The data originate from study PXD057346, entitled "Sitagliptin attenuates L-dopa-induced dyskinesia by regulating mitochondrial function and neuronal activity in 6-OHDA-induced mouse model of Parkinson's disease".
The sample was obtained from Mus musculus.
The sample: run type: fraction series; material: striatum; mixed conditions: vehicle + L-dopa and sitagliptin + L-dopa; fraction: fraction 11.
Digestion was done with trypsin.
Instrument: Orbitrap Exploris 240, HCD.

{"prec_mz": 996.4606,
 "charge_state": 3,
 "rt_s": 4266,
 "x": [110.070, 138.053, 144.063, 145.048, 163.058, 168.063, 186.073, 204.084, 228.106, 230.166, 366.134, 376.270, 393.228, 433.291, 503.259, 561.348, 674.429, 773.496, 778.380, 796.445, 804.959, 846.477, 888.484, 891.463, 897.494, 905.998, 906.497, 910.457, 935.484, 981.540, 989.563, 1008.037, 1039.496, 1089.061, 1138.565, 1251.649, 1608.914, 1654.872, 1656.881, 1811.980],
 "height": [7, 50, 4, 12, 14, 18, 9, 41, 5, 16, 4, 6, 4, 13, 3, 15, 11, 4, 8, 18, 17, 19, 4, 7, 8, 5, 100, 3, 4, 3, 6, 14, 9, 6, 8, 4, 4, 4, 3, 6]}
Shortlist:
1) [TMT6plex]-YNLSEVLQGK[TMT6plex] carrying about 1378 Da of N-glycan of unsettled composition	90%
Peak identities: HexNAc fragment oxonium at 138.053, HexNAc fragment oxonium at 144.063, HexNAc-2H2O oxonium at 168.063, HexNAc-H2O oxonium at 186.073, HexNAc oxonium at 204.084, intact tag at 230.166, HexHexNAc oxonium at 366.134, y(1) at 376.270, b(1) at 393.228, y(2) at 433.291, y(3) at 561.348, y(4) at 674.429, y(5) at 773.496, Y0++ at 804.959, Y1++ at 906.497, y(7) at 989.563, Y2++ at 1008.037, Y3++ at 1089.061, Y0 at 1608.914, Y1 at 1811.980